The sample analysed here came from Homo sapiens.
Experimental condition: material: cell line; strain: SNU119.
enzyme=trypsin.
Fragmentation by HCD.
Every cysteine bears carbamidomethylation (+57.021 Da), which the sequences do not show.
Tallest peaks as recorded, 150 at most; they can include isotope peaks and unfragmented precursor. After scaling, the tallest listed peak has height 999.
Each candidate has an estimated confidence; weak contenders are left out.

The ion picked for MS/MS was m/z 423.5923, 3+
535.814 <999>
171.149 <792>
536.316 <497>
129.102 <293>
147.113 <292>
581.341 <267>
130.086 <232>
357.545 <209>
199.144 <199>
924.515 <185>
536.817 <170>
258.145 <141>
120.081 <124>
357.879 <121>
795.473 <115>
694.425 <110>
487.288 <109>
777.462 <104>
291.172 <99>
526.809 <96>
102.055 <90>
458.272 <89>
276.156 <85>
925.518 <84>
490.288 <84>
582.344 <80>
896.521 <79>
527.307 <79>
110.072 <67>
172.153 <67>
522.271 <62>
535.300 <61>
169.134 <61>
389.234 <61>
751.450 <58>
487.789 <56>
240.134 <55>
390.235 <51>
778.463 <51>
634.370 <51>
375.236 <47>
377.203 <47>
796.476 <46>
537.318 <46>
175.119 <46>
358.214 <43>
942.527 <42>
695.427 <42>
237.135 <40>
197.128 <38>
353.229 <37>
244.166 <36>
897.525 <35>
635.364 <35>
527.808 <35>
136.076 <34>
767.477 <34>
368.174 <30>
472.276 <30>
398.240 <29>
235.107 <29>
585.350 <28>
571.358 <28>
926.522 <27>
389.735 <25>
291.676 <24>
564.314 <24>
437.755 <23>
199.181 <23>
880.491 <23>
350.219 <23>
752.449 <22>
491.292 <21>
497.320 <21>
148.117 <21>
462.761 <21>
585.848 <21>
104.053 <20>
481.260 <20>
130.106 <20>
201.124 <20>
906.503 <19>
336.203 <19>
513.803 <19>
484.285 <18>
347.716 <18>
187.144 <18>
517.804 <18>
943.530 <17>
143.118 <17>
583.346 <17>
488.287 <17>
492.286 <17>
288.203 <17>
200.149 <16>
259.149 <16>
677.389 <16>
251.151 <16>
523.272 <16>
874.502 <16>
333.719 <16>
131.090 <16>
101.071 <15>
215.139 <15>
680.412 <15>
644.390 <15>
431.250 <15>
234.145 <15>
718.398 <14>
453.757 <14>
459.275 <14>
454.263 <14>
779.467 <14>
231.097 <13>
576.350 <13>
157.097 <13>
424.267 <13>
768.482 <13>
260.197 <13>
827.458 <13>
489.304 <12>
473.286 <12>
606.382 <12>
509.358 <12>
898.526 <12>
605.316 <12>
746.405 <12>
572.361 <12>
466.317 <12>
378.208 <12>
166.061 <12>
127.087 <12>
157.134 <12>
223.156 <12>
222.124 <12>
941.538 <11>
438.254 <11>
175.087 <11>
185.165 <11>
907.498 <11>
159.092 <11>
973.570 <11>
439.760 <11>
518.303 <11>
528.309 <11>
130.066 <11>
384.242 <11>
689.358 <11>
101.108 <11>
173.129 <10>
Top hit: VVPVRLDLTEK [99%]
Modified residues: none
Elemental formula: C57H101N15O17
Explained intensity: 67%
Bonds covered: 10 of 10
Protein: Gamma-glutamyl hydrolase (GGH, Q92820)
Organism: Homo sapiens
Observed mass: 1267.755 Da
Peak assignments: y1 +K at 147.113 | y2 +E at 276.156 | y3 +T at 377.203 | y4 +L at 490.288 | y5 +D at 605.316 | y6 +L at 718.398 | y7 +R at 874.502 | y7++ at 437.755 | y8 +V at 973.570 | y8++ at 487.288 | y9++ +P at 535.814 | y9+++ at 357.545 | y10++ +V at 585.350 | b2 +VV at 199.144 | y1-H2O at 129.102 | y1-NH3 at 130.086 | y2-H2O at 258.145 | y2-NH3++ at 130.066 | y4-H2O at 472.276 | y4-NH3++ at 237.135 | y9-H2O++ at 526.809 | a2 at 171.149 | VP-CO internal at 169.134 | LT-CO internal at 187.144 | VP internal at 197.128 | LT internal at 215.139 | TE internal at 231.097 | PVR internal at 353.229 | PVRL internal at 466.317 | VRLD internal at 484.285 | PVRLD internal at 581.341 | PVRLDL internal at 694.425 | K immonium at 101.108 | E immonium at 102.055 | y1-H2O isotope at 130.106 | y1-NH3 isotope at 131.090 | y1 isotope at 148.117 | a2 isotope at 172.153 | b2 isotope at 200.149 | y2-H2O isotope at 259.149 | y9+++ isotope at 357.879 | y9+++ 2nd isotope at 358.214 | y3 isotope at 378.208 | y7++ isotope at 438.254 | y8++ isotope at 487.789 | y8++ 2nd isotope at 488.287 | y4 isotope at 491.292 | y9-H2O++ isotope at 527.307 | y9-H2O++ 2nd isotope at 527.808 | y9-H2O++ 3rd isotope at 528.309 | y9++ isotope at 536.316 | y9++ 2nd isotope at 536.817 | y9++ 3rd isotope at 537.318 | PVRLD internal isotope at 582.344 | PVRLD internal 2nd isotope at 583.346 | y10++ isotope at 585.848 | PVRLDL internal isotope at 695.427